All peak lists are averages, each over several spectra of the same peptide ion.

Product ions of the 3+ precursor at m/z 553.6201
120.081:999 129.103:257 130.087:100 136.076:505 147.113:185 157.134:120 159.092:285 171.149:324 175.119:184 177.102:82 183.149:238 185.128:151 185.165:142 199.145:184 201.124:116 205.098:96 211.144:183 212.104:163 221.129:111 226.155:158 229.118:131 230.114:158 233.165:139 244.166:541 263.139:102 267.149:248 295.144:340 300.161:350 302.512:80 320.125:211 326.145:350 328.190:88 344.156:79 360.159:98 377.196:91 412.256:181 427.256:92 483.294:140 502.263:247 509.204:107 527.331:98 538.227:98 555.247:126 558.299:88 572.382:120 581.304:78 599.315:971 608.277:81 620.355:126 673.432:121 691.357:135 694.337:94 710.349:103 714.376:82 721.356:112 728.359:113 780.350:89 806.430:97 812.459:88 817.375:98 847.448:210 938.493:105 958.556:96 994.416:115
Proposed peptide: VVIDMYPLEPGSNPK
Estimated confidence: 99%
Mods: none
Molecular formula: C75H119N17O23S
Calculated monoisotopic mass: 1657.8385 Da
Share of listed intensity explained: 40%
Bond coverage: 9 of 14
Protein: Elongation factor G (fusA, P0A6M8)
Position in protein: 518-532
Order not fixed by the main ion series: I3-D4, P7-L8, G11-N13
Peak identities: 129.103: y1-H2O, 130.087: y1-NH3, 136.076: immonium Y, 147.113: y1, 171.149: a2, 199.145: b2, 226.155: y2-H2O, 244.166: y2, 300.161: y6 2+, 328.190: VID internal, 360.159: IDM internal, 427.256: b4, 502.263: y5, 558.299: b5, 581.304: y6-H2O, 599.315: y6, 710.349: y7-H2O, 721.356: b6, 728.359: y7, 938.493: y9

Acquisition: Species sampled: Escherichia coli. Fragmentation was done with HCD.